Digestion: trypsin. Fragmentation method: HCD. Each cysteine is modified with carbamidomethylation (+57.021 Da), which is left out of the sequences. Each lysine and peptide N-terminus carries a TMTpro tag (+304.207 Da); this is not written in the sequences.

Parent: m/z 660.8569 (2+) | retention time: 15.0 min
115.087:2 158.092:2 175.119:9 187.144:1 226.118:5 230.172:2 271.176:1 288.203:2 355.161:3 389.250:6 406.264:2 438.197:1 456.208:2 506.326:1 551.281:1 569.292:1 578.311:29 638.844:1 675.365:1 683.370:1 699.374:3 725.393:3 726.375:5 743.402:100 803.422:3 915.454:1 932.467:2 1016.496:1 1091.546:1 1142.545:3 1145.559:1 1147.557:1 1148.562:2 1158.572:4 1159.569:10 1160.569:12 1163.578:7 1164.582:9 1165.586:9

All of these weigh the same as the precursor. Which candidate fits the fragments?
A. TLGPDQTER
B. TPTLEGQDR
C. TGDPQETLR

C. Tally of matched b and y ions: 3 for A, 3 for B and 10 for C.

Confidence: very high
Fragment annotation:
y1	175.119
y2	288.203
y3	389.250
y6	743.402
y8	915.454
b1	406.264
b3	578.311
b4	675.365
b5	803.422
b6	932.467
y1-NH3	158.092
y2-NH3	271.176
y6-H2O	725.393
y6-NH3	726.375
b7-NH3	1016.496
int. PQ	226.118
int. PQE	355.161
int. PQET	456.208
int. PQETL	569.292